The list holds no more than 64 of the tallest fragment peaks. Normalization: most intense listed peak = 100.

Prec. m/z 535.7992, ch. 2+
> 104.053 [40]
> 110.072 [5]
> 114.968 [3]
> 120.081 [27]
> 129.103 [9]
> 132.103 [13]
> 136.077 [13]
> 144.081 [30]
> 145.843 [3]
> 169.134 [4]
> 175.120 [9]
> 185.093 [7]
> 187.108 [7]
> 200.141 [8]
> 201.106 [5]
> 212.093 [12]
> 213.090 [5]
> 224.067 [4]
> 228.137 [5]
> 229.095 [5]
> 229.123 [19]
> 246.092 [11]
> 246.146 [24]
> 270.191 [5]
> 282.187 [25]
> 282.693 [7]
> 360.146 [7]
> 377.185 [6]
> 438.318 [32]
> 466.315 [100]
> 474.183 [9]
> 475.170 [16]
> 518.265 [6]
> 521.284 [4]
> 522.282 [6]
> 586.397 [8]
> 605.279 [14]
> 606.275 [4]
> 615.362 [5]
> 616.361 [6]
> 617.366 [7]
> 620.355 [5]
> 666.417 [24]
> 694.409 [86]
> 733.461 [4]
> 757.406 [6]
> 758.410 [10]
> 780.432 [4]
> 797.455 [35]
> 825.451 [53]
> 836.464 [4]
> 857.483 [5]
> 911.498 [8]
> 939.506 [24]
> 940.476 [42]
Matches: {"RLPVPMMNI": 0.99}
Modifications: none | Calculated mass: 1069.5776 Da | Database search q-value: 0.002 | Protein match: Enolase (eno, A0A1M6C4K1) | Position in protein: 142-150 | Order taken from the database: R1-L2, P3-V4
Fragment assignments: 132.10 is y(1), 246.15 is y(2), 377.19 is y(3), 605.28 is y(5), 270.19 is b(2), 466.32 is b(4), 282.19 is b(5)(2+), 694.41 is b(6), 825.45 is b(7), 939.51 is b(8), 228.14 is y(2)-H2O, 438.32 is a(4), 666.42 is a(6), 797.46 is a(7), 911.50 is a(8), 246.09 is int(MN), 474.18 is int(PMMN), 104.05 is imm M

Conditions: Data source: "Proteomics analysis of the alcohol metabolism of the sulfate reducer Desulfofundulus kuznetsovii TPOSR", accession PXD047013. Material from Desulfofundulus sp. TPOSR was analysed. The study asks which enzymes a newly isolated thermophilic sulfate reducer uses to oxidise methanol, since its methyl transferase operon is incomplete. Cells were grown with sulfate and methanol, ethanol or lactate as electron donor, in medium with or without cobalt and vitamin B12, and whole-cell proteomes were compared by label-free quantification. Recorded for this sample: strain: TPOSR (DSM 110707); genome: GCF_011393055.1; material: cells; treatment: lactate (20 mM) as electron donor; time: mid-exponential phase. Peptides were produced with trypsin as the protease. Acquisition details: instrument Orbitrap Exploris 480, fragmentation HCD.